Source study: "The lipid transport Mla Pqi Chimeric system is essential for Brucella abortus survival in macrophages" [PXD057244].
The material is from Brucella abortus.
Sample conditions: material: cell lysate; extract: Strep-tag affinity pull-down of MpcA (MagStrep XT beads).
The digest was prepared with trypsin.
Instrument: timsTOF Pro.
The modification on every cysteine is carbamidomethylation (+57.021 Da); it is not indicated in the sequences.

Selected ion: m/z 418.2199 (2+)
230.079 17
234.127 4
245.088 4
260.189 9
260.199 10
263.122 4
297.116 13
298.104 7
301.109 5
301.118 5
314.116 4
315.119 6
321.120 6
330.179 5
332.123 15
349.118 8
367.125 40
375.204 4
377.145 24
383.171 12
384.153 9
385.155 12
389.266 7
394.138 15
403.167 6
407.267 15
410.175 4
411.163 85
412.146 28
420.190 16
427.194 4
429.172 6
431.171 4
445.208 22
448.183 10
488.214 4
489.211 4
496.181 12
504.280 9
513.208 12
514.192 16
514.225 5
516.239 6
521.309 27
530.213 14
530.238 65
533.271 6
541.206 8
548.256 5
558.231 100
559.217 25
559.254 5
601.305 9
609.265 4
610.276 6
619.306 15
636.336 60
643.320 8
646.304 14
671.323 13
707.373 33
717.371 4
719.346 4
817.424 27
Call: QADNFIK [confident]
Mods: none | Chemical formula: C37H58N10O12 | Precursor mass error: +2.0 ppm | Backbone bonds with an ion: 5 of 6 | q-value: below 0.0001 | Protein match: RbsB-2, ribose ABC transporter, periplasmic D-ribose-binding protein (rbsB-2, Q578Y0) | Protein positions: 275-281 | Species: Brucella abortus | Precursor neutral mass: 834.425 Da
Peaks accounted for:
230.079 int(DN)
260.199 y2
297.116 b3-18
298.104 b3-17
375.204 int(NFI)
377.145 int(DNF)
407.267 y3
411.163 b4-18
412.146 b4-17
429.172 b4
448.183 int(ADNF)
504.280 y4-17
521.309 y4
558.231 b5-18
559.217 b5-17
619.306 y5-17
636.336 y5
707.373 y6